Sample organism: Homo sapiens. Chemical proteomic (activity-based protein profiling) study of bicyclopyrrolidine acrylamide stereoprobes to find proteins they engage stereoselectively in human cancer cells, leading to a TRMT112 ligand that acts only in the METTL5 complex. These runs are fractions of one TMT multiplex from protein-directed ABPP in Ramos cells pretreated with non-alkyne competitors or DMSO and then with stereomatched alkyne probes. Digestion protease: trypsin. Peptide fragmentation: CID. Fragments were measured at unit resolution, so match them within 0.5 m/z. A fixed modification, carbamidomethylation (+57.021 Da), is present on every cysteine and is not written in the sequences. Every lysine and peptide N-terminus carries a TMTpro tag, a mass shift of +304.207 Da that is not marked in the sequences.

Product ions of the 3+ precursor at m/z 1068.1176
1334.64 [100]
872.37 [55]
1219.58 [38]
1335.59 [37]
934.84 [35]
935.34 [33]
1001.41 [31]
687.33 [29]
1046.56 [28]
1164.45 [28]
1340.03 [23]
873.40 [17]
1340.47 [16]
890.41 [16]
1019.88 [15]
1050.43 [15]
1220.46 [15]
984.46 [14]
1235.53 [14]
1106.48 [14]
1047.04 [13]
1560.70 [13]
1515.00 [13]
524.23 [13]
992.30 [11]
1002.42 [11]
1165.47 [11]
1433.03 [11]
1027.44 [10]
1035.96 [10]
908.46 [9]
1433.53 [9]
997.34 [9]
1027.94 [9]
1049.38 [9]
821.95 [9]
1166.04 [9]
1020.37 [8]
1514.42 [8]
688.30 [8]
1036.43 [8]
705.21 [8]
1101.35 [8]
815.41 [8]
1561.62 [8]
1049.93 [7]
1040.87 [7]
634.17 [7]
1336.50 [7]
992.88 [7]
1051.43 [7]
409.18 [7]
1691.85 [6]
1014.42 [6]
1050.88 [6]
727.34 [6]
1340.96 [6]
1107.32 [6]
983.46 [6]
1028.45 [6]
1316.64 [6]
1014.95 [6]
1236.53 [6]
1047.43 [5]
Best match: SGYDYSELDPEMEM(+15.99)AYEGQYDAYR (0.70) or SGYDYSELDPEM(+15.99)EMAYEGQYDAYR (0.30)
Protein: A-kinase anchor protein 8-like (AKAP8L, Q9ULX6)
Location: 142-165
Annotation for the first candidate: b9 = 1334.64, y7 = 872.37, b8 = 1219.58, b9 isotope = 1335.59, y15(2+) = 934.84, y8 = 1001.41, y5 = 687.33, y9 = 1164.45, b20(2+) = 1340.03, y7 isotope = 873.40, b5 = 890.41, b15(2+) = 1019.88, b8 isotope = 1220.46, b14(2+) or y8-NH3 = 984.46, y10 = 1235.53, b7 = 1106.48, b11 = 1560.70, b23(2+) = 1515.00, y4 = 524.23, y16(2+) = 992.30, y8 isotope = 1002.42, y9 isotope = 1165.47, b22(2+) = 1433.03, y17(2+) = 1049.38, y13(2+) = 821.95, b17(2+) = 1166.04, y5 isotope = 688.30, b16(2+) = 1101.35, y6 = 815.41, b11 isotope = 1561.62, y3 = 409.18, b12 = 1691.85, b4 = 727.34, b7 isotope = 1107.32, b9-H2O = 1316.64, y10 isotope = 1236.53